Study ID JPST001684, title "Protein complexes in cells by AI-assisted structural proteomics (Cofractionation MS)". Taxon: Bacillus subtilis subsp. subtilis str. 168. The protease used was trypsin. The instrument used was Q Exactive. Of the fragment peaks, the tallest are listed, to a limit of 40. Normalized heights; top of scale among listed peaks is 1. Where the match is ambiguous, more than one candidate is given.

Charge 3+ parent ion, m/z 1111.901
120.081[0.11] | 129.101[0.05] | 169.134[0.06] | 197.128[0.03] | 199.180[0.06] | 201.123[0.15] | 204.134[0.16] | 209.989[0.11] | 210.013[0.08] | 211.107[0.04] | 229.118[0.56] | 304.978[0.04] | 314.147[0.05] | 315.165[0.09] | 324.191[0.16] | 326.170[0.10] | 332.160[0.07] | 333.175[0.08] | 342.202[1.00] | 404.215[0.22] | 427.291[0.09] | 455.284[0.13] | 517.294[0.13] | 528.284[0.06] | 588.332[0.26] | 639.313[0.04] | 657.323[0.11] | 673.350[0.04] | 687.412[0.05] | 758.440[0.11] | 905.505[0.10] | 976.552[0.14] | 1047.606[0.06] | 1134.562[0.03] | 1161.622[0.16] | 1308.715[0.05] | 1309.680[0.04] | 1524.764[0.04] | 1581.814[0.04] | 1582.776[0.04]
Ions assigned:
y2 +GK: 204.13
y3 +E: 333.18
y4 +A: 404.22
y5 +L: 517.29
y6 +A: 588.33
y7 +V: 687.41
y8 +A: 758.44
y9 +F: 905.51
y10 +A: 976.55
y12 +NA: 1161.62
y15 +DTF: 1524.76
b2 +EV: 229.12
b3 +L: 342.20
b4 +I: 455.28
y1-H2O: 129.10
y3-H2O: 315.17
b2-H2O: 211.11
b3-H2O: 324.19
a2: 201.12
a4: 427.29
internal-PV-CO: 169.13
internal-PV: 197.13
internal-PSF-H2O: 314.15
internal-PVE: 326.17
internal-PSF: 332.16
internal-PSFPV: 528.28
internal-PSFPVE: 657.32
immonium F: 120.08
Potential peptides: {"EVLIPSFPVEPVDTTGAGDTFNAAFAVALAEGK": "very high"}
Mods: none
Chemical formula: C152H233N35O49
Theoretical neutral mass: 3332.6816 Da
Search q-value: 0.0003
Protein match: Ribokinase (rbsK, P36945)
Residues: 224-256
Protein's organism: Bacillus subtilis